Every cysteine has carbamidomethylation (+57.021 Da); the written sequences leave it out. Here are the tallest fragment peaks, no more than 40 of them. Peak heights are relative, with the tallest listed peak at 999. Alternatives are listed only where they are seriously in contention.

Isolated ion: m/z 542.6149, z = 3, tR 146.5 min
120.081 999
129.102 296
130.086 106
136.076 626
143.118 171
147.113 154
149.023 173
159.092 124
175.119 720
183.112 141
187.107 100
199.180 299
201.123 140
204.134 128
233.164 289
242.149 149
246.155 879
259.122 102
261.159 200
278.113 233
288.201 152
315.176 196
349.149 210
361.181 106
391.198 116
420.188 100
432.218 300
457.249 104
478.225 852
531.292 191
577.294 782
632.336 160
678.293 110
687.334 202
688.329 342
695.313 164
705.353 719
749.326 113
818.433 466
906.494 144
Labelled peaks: 120.081 [Imm-F]; 136.076 [Imm-Y]; 175.119 [y1]; 187.107 [internal VS]; 233.164 [internal FL-CO]; 242.149 [internal LQ]; 261.159 [internal FL]; 278.113 [b2]; 349.149 [b3]; 391.198 [y3]; 420.188 [b4]; 478.225 [y4]; 577.294 [y5]; 678.293 [b6-NH3]; 687.334 [y6-H2O]; 688.329 [y6-NH3]; 695.313 [b6]; 705.353 [y6]; 818.433 [y7]
Matches: {"YNAAQFLLQVSSER": "99%"}
PTMs: none | Explained intensity: 64% | Bond coverage: 10 of 13 | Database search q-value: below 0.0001 | Species: Schistosoma mansoni

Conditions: Organism: Schistosoma mansoni. Conditions of this sample: material: male posterior third (back end); time: adult, 45 days after mouse infection; sex: male. Proteins were cut into peptides with trypsin.